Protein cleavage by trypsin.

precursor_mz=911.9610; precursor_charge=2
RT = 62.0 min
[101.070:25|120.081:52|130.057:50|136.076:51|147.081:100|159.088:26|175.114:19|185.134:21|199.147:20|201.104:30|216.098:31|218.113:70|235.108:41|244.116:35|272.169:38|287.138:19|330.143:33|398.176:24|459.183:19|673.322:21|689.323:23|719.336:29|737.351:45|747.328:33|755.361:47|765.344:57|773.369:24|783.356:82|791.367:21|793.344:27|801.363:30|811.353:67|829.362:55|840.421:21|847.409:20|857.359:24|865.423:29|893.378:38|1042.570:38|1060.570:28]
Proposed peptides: {"GSNALTYTSDQLQLLAQ": "60%"}
Precursor neutral mass: 1821.907 Da
Explained peaks: {"218.113": "y_2", "330.143": "b_4", "689.323": "b_7-H2O", "791.367": "b_8-NH3", "101.070": "imm. Q", "136.076": "imm. Y"}